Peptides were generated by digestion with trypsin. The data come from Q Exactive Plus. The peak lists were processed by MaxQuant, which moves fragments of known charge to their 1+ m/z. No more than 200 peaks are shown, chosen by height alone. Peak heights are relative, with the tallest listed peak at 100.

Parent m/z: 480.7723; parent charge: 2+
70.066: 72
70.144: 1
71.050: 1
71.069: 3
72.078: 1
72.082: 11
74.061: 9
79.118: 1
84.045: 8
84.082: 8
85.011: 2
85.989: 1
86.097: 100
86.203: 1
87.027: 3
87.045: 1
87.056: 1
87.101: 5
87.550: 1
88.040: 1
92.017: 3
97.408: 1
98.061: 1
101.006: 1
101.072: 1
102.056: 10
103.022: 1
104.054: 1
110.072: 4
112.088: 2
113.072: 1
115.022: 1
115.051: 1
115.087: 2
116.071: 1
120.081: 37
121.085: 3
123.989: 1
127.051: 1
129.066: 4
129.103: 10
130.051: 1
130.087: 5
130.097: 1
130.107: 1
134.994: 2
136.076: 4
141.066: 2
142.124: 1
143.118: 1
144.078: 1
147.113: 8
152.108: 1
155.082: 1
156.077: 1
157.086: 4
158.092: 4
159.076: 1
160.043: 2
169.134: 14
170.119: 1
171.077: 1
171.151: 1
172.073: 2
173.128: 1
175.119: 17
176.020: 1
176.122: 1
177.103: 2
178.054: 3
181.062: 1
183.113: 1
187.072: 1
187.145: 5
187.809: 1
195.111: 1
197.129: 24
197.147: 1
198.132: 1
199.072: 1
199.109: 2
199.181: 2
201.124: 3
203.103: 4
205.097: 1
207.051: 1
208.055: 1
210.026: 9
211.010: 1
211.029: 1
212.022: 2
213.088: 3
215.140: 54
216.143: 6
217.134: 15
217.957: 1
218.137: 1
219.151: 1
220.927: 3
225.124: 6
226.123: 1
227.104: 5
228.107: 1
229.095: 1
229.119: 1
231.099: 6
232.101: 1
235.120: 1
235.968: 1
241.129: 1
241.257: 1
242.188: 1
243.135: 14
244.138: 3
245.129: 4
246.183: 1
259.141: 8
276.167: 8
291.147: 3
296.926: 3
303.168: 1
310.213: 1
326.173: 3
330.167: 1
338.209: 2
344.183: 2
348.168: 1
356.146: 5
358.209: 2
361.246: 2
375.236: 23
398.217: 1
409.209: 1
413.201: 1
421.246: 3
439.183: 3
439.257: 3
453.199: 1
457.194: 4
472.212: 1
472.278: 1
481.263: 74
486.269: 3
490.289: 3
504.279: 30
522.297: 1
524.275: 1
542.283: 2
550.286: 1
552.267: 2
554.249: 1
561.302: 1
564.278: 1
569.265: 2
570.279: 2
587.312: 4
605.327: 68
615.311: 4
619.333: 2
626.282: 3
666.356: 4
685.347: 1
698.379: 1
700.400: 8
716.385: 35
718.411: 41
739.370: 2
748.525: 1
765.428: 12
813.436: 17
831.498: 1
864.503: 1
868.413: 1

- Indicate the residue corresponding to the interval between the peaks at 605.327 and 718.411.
  Observed difference: 113.084. Matching residue: leucine or isoleucine (L/I). Residue mass: 113.084.

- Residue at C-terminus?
  Arginine, written R.

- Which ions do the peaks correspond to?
  175.12,y1 +R
276.17,y2 +T
375.24,y3 +V
504.28,y4 +E
605.33,y5 +T
303.17,y5++
718.41,y6 +L
831.50,y7 +L
243.14,b2 +EL
158.09,y1-NH3
259.14,y2-NH3
358.21,y3-NH3
486.27,y4-H2O
587.31,y5-H2O
700.40,y6-H2O
225.12,b2-H2O
338.21,b3-H2O
439.26,b4-H2O
102.06,a1
215.14,a2
173.13,internal VT-CO
183.11,internal VT-H2O
201.12,internal VT
203.10,internal TE-CO
213.09,internal TE-H2O
229.12,internal EV
231.10,internal TE
326.17,internal LTE-H2O
330.17,internal TEV
344.18,internal LTE
72.08,imm(V)
74.06,imm(T)
84.05,imm(E-H2O)
86.10,imm(L/I)
112.09,imm(R-NH3)
176.12,y1 13C
216.14,a2 13C
232.10,internal TE 13C
244.14,b2 13C

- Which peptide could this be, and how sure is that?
  ELLTEVTR (secure, 99%)